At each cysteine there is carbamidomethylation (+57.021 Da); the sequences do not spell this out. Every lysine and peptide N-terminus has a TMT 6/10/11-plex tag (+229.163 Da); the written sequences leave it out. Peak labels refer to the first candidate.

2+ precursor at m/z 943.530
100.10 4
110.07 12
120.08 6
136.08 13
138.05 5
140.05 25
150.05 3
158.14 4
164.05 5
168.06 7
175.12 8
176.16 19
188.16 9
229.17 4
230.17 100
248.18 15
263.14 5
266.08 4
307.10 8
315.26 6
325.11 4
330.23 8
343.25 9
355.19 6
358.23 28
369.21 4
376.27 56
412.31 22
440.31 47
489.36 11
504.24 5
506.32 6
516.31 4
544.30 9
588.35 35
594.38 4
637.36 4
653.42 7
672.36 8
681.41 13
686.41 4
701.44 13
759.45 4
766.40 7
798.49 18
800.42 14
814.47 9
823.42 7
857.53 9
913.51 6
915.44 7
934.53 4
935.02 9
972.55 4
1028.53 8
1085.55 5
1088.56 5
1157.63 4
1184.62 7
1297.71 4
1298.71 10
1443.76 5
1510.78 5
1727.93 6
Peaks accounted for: 230.17: cleaved tag, 376.27: y1, 798.49: y5, 701.44: y4, 136.08: imm. Y, 489.36: y2, 343.25: b1, 935.02: parent-NH3^2, 823.42: b5, 766.40: b4, 506.32: b2, 315.26: a1, 1510.78: b12, 1088.56: b8, 637.36: b3
Top candidate: IYMEGPPAPPDIK [99%]
PTMs: only the fixed ones
Formula: C82[13C]8H142N16[15N]2O23S
Intensity explained: 37%
Bonds covered: 9 of 12
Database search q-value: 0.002
Neutral mass: 1885.045 Da
Order not shown by the fragments: P6-A8, P10-D11

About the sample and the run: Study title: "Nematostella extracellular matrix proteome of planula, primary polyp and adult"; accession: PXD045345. Species: Nematostella vectensis. Sample details: material: decellularized mesoglea (extracellular matrix). The peptides result from digestion with trypsin. Instrument for these spectra: Q Exactive.